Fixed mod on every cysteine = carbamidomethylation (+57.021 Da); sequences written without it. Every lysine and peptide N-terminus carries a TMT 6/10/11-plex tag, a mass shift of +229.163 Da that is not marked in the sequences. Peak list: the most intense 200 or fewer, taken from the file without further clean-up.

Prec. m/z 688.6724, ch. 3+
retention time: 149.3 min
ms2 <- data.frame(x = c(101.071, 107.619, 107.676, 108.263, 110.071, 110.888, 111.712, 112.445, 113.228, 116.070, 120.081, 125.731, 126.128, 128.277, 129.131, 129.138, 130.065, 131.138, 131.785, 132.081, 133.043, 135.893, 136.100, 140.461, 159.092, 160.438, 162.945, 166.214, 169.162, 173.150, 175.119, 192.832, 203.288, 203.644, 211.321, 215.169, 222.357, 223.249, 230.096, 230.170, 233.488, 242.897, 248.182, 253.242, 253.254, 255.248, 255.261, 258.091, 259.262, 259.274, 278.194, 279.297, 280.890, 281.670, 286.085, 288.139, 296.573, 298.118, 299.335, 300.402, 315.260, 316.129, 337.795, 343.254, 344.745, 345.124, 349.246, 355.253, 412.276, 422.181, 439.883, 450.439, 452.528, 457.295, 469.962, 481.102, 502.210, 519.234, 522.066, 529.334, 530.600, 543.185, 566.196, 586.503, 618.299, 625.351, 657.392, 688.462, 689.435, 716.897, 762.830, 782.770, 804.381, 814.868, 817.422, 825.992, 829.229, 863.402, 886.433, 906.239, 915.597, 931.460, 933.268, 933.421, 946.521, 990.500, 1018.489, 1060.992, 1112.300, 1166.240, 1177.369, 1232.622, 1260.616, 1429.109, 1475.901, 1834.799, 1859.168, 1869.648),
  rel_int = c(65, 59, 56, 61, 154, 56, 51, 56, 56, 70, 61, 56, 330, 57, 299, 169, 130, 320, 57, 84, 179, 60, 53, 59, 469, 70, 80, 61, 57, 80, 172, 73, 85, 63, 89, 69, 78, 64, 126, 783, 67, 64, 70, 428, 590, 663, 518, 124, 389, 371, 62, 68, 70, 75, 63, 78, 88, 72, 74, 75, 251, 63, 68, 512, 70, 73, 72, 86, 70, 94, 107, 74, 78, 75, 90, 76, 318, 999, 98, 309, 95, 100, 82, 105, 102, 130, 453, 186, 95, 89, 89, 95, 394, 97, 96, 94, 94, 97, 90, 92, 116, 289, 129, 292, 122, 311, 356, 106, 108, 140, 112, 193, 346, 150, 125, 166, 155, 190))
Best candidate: LWQCGGSIEWVPCSR, 99%
Modified residues: only the fixed ones
Error: +1.6 ppm
Bonds covered: 12 of 14
From protein: Polypeptide N-acetylgalactosaminyltransferase (MGAL_10B046217, A0A8B6DJV6)
Taxon: Mytilus galloprovincialis
Residues whose order the peaks leave open: C13-S14
Peak labels: 175.12 -> y1, 422.18 -> y3, 519.23 -> y4, 618.30 -> y5, 804.38 -> y6, 933.42 -> y7, 343.25 -> b1, 529.33 -> b2, 657.39 -> b3, 817.42 -> b4, 931.46 -> b6, 1018.49 -> b7, 1260.62 -> b9, 502.21 -> y4-17, 315.26 -> a1, 990.50 -> a7, 1232.62 -> a9, 345.12 -> int(PCS), 101.07 -> immonium Q, 133.04 -> immonium C(cam), 159.09 -> immonium W, 230.17 -> whole tag, 126.13 -> reporter, 129.13 -> reporter, 129.14 -> reporter, 131.14 -> reporter

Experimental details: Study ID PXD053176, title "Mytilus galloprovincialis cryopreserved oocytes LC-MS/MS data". Sample: Mytilus galloprovincialis. Sample conditions: material: oocytes; multiplexed conditions: seawater control, DMSO 1.5 M, ethylene glycol 1.5 M, each cryoprotectant with flash freezing or monitored slow freezing; fraction: 7. Digest: trypsin. The instrument used was LTQ Orbitrap Elite.